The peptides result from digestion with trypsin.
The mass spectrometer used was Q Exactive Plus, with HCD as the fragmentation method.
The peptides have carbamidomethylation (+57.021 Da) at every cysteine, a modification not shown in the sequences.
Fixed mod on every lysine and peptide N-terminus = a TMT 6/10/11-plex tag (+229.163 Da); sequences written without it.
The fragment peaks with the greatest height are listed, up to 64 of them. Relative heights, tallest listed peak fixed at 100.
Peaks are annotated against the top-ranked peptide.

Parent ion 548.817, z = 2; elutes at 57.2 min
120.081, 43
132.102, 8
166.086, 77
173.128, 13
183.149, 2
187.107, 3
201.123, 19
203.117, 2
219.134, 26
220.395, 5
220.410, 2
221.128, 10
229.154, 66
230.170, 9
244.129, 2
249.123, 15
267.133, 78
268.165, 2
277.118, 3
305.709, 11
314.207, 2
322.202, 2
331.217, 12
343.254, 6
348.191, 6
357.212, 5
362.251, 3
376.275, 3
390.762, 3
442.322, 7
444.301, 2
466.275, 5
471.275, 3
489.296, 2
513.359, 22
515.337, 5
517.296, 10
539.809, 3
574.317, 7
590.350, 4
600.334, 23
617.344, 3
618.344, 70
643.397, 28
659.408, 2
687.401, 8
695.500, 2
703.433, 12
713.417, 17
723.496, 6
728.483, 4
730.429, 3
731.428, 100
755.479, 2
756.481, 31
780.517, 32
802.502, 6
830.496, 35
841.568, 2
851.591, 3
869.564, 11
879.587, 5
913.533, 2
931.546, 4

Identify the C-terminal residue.
F (phenylalanine).

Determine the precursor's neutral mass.
1095.619 Da [(m/z − 1.00728) × 2].

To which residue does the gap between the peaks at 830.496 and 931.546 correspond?
The spacing comes out at 101.050. That corresponds to threonine (T), residue mass 101.048.

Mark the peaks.
120.081: F immonium, 166.086: y1, 173.128: internal VT-28, 201.123: internal VT, 230.170: cleaved tag, 249.123: y2-18, 267.133: y2, 314.207: internal TLV, 331.217: b1, 348.191: y3-18, 517.296: b2, 539.809: prec-18^2, 590.350: a3, 600.334: b3-18, 618.344: b3, 703.433: a4, 713.417: b4-18, 731.428: b4, 802.502: a5, 830.496: b5, 913.533: b6-18, 931.546: b6

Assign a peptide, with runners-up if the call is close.
1. TWTLVTF	0.99